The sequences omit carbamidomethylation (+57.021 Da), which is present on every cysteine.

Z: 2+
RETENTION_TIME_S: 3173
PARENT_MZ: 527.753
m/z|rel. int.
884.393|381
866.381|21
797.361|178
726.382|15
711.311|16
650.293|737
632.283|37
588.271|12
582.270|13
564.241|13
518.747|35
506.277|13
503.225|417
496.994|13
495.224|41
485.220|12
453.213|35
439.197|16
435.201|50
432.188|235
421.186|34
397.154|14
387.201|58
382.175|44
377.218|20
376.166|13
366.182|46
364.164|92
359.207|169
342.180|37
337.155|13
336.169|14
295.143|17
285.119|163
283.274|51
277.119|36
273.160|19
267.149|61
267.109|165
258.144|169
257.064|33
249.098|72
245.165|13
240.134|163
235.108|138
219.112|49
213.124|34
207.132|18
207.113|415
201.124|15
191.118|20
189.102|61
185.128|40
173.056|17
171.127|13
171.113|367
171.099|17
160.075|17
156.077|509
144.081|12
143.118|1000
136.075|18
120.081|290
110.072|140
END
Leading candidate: GLSFFAFEH (99%)
Mods: none; Elemental formula: C52H67N11O13; Cleavages seen: 7 of 8; Taxon: Homo sapiens; Neutral mass: 1053.491 Da
Marked peaks: y1 156.077, y2 285.119, y3 432.188, y4 503.225, y5 650.293, y6 797.361, y7 884.393, b2 171.113, b3 258.144, y2-H2O 267.109, y5-H2O 632.283, y7-H2O 866.381, b3-H2O 240.134, b4-H2O 387.201, a2 143.118, precursor-H2O++ 518.747, internal-FA-CO 191.118, internal-LS 201.124, internal-SF-CO 207.113, internal-FA 219.112, internal-SF 235.108, internal-FF-CO 267.149, internal-FE 277.119, internal-FF 295.143, internal-SFF-H2O 364.164, internal-FFA 366.182, internal-SFF 382.175, internal-SFFA 453.213, internal-FAFE 495.224, imm(H) 110.072, imm(F) 120.081

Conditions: Taxonomy: Homo sapiens. The fragments were produced by HCD.